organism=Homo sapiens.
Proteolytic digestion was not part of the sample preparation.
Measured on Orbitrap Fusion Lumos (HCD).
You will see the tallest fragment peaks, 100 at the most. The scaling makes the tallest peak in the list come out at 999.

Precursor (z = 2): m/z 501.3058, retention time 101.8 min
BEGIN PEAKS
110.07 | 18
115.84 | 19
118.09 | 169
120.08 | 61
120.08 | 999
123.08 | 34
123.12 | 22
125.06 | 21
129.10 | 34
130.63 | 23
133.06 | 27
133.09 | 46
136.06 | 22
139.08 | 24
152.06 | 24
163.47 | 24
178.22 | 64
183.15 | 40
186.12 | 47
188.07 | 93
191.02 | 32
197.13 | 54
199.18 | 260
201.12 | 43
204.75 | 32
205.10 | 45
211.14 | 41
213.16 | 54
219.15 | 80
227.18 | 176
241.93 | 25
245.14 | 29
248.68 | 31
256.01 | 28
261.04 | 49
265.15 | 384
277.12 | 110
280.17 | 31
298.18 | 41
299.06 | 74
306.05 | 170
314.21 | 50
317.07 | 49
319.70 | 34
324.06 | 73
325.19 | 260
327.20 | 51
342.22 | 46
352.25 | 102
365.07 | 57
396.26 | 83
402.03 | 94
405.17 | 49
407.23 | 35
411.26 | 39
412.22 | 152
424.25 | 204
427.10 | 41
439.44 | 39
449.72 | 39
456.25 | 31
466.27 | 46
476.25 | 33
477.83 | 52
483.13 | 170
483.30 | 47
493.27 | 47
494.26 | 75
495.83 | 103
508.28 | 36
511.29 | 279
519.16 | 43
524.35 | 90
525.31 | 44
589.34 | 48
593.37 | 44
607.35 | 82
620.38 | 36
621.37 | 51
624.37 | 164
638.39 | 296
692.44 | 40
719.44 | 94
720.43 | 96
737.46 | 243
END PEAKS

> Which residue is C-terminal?
Residue: valine (V).

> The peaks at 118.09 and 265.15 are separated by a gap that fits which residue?
Here the gap is 147.06, a match for phenylalanine (F) with its residue mass of 147.07.

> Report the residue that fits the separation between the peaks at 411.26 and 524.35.
The distance between the peaks is 113.09, which fits the residue mass of leucine or isoleucine (L/I), 113.08.

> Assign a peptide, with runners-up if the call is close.
1) ILSPLNVFV, 99%

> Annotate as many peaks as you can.
118.09 -> y1 | 120.08 -> immonium F | 183.15 -> PL-CO internal | 199.18 -> a2 | 201.12 -> LS internal | 211.14 -> PL internal | 227.18 -> b2 | 265.15 -> y2 | 280.17 -> LSP-H2O internal | 298.18 -> LSP internal | 314.21 -> b3 | 325.19 -> PLN internal | 327.20 -> LNV internal | 411.26 -> b4 | 412.22 -> SPLN internal | 424.25 -> PLNV internal | 524.35 -> b5 | 620.38 -> b6-H2O | 621.37 -> b6-NH3 | 638.39 -> b6 | 719.44 -> b7-H2O | 720.43 -> b7-NH3 | 737.46 -> b7

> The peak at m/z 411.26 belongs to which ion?
You are looking at b4 at m/z 411.26, which corresponds to the first 4 residues (ILSP), charge 1+.

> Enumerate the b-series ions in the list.
b2, b3, b4, b5, b6 and b7.

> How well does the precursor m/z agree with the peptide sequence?
Expected m/z 501.3051; deviation +1.3 ppm.

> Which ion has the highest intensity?
m/z 120.08 is assigned as immonium F, that is, the immonium ion of phenylalanine.